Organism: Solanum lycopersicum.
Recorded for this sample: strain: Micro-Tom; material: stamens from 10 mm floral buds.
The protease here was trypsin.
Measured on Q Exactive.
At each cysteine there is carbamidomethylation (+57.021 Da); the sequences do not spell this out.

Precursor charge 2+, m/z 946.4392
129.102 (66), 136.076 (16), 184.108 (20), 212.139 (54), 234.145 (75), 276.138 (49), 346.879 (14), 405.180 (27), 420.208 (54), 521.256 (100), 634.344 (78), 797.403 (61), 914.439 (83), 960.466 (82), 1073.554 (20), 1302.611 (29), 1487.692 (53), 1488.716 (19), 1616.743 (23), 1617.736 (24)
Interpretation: M(+15.99)KEGQNDIYYITGESK (almost certain)
Mods: oxidation on M1 | Formula: C81H126N20O30S | Explained intensity: 94% | Bonds covered: 10 of 15 | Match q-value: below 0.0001 | Observed mass: 1890.864 Da
Fragment ions: {"234.145": "y2", "420.208": "y4", "521.256": "y5", "634.344": "y6", "797.403": "y7", "960.466": "y8", "1073.554": "y9", "1302.611": "y11", "1487.692": "y13", "1616.743": "y14", "276.138": "b2", "405.180": "b3", "129.102": "y1-H2O", "212.139": "b2-CH4SO", "914.439": "prec-CH4SO(2+)", "136.076": "Y immonium", "1617.736": "y14 13C"}